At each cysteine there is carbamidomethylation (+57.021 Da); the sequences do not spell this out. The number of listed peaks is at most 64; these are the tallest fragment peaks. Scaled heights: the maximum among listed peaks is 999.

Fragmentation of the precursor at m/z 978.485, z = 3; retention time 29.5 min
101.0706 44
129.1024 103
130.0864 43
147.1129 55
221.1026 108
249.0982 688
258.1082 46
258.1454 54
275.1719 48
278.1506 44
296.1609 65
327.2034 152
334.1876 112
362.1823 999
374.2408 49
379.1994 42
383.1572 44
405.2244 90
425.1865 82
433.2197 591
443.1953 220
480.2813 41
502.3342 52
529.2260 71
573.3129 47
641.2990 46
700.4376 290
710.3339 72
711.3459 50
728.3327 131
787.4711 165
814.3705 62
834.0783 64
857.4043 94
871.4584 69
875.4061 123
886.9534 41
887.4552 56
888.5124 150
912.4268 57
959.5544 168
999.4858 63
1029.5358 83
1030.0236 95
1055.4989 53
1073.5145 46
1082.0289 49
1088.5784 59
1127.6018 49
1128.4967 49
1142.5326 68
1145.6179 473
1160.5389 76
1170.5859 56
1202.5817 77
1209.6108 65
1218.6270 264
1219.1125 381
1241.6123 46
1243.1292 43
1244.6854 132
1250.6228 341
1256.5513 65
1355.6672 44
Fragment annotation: 101.07 [a1], 129.10 [y1-18], 130.09 [y1-17], 147.11 [y1], 249.10 [b2-17], 258.11 [internal EQ], 258.15 [y2-17], 275.17 [y2], 278.15 [internal PPT-18], 296.16 [internal PPT], 327.20 [internal PTK], 362.18 [b3-17], 374.24 [y3], 433.22 [b4-17], 480.28 [y9(2+)], 502.33 [y4], 529.23 [internal PSSEQ], 573.31 [y11(2+)], 700.44 [y6], 787.47 [y7], 886.95 [y17(2+)], 887.46 [y17(2+) iso1], 888.51 [y8], 959.55 [y9], 1127.60 [y11-18], 1145.62 [y11], 1241.61 [b12-17], 1244.69 [y12]
Suggested sequence: QHLAPPTMPTSPSSEQVGEATSPTKVQK 90%
PTMs: none | Monoisotopic mass: 2932.4600 Da | Backbone bonds with an ion: 11 of 27 | Observed mass: 2932.433 Da | Residues the ladder does not order: Q1-S11, P12-Q16, G18-E19, P23-T24

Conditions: Experimental condition: run type: standard. Fragmentation technique: HCD. The sample consists of synthetic peptides.